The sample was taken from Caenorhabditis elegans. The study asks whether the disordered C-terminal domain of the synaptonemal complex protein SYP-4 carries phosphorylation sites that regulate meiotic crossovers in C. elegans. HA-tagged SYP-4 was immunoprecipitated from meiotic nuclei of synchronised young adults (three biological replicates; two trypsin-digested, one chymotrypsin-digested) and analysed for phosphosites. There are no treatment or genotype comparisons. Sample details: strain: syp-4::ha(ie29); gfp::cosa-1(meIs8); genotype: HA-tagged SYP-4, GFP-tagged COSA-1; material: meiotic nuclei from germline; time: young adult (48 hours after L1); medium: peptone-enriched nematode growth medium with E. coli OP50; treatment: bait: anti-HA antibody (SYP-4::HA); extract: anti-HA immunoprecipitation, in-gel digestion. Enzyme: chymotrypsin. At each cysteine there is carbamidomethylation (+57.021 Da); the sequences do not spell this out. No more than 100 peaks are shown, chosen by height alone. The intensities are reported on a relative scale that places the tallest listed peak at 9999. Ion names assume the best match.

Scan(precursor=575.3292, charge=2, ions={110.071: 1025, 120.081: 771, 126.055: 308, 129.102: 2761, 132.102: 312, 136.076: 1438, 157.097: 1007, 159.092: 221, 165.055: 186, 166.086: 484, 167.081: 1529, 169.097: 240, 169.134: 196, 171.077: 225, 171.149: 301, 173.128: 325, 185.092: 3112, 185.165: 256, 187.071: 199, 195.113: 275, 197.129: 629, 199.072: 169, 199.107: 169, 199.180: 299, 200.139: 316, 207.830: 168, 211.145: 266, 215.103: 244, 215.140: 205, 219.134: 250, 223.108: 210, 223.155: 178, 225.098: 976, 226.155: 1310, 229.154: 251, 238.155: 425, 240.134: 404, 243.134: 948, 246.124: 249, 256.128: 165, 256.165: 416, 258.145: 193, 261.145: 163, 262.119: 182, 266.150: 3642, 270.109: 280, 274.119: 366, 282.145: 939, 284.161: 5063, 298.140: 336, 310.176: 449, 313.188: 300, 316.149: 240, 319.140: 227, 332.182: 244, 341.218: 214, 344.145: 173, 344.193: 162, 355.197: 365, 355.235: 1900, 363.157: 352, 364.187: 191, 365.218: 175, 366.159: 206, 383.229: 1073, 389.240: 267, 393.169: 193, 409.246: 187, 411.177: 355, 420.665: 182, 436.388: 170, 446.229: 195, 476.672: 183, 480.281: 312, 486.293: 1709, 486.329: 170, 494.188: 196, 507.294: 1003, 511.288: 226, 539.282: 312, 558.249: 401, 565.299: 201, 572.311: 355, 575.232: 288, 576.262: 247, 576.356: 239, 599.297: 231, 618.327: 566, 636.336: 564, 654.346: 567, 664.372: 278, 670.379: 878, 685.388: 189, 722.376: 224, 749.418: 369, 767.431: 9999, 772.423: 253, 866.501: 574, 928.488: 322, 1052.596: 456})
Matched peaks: y1 +L 132.102, y2 +E 261.145, y3 +K 389.240, y4 +P 486.293, y6 +PS 670.379, y7 +P 767.431, y8 +V 866.501, y10 +SV 1052.596, b2 +PS 185.092, b3 +V 284.161, b4 +V 383.229, b5 +P 480.281, b7 +PS 664.372, y2-H2O 243.134, y7-H2O 749.418, b2-H2O 167.081, b3-H2O 266.150, b4-H2O 365.218, a2 157.097, a3 256.165, a4 355.235, VP-CO internal 169.134, PP internal 195.113, VP internal 197.129, PK internal 226.155, KE-H2O internal 240.134, KE internal 258.145, PPS internal 282.145, SPK internal 313.188, PKE internal 355.197, PPSPK internal 507.294, PSPKE internal 539.282, PPSPKE internal 636.336
Assignment: PSVVPPSPKEL
Posterior probability: 99%
Other candidates: n/a
Modified residues: none
Formula: C53H88N12O16
Error: -0.2 ppm
Matched intensity: 64%
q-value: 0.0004
Protein match: DUF1248 domain-containing protein (CELE_F36D3.16, H9G316)
Specificity: one end was not made by the enzyme